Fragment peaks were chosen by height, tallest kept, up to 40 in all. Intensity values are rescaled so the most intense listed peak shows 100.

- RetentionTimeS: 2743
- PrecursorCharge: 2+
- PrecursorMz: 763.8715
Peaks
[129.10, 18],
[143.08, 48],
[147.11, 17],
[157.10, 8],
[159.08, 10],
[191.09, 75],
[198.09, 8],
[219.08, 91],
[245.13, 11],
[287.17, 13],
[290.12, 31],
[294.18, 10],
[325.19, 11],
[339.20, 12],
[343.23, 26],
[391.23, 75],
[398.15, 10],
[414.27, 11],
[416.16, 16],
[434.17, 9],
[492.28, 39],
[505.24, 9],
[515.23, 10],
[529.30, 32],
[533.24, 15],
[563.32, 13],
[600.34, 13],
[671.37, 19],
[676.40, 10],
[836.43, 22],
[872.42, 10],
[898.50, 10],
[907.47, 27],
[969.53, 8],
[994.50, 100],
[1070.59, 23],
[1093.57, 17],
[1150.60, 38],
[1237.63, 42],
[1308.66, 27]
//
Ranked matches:
1) SMASGVSAC[Carbamidomethyl]LATPFK (99%)
Bond coverage: 13 of 14
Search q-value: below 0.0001
From protein: 3-oxoacyl-[acyl-carrier-protein] synthase 1 (fabB, A0A6L9JP37)
Location: 135-149
Protein's organism: Photorhabdus laumondii
Identified fragments: 147.11 = y1, 294.18 = y2, 391.23 = y3, 492.28 = y4, 563.32 = y5, 676.40 = y6, 836.43 = y7, 907.47 = y8, 994.50 = y9, 1093.57 = y10, 1150.60 = y11, 1237.63 = y12, 1308.66 = y13, 219.08 = b2, 290.12 = b3, 434.17 = b5, 533.24 = b6, 129.10 = y1-H2O, 416.16 = b5-H2O, 515.23 = b6-H2O, 191.09 = a2, 505.24 = a6, 159.08 = internal-AS, 245.13 = internal-PF
Likely also present: GVISVTANIAAPDVAK/2 at m/z 763.43, with 157.10 = b2, 529.30 = y5, 600.34 = y6, 671.37 = y7, 898.50 = y9, 969.53 = y10, 1070.59 = y11

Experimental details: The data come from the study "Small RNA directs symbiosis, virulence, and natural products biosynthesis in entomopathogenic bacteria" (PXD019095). The sample was prepared from Photorhabdus laumondii. Proteolysis was carried out with trypsin. The instrument in this experiment was Q Exactive.